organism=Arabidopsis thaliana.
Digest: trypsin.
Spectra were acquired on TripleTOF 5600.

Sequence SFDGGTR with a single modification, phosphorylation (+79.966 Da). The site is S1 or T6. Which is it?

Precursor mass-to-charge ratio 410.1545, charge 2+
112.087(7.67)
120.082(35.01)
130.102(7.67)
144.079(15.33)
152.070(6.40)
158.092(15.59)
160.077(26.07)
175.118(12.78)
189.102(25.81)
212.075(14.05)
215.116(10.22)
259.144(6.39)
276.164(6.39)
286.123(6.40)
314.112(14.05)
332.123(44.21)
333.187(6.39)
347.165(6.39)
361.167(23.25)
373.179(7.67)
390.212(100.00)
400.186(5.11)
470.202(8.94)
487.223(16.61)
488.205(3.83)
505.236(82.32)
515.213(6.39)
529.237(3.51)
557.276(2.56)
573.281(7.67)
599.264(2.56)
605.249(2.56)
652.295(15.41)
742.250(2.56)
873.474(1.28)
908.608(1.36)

Site: S1. Peptide: S[Phospho]FDGGTR. The signal assigned to y4 at 390.212, y5 at 505.236 and y6 at 652.295 is compatible with S1 and not with T6.

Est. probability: 99%
Ions assigned: 390.212: y4, 505.236: y5, 332.123: b3-H3PO4, 120.082: F immonium, 361.167: prec-H3PO4 2+, 487.223: y5-H2O, 158.092: y1-NH3, 652.295: y6, 175.118: y1, 112.087: R-NH3 immonium, 373.179: y4-NH3, 259.144: y2-NH3, 276.164: y2, 333.187: y3, 488.205: y5-NH3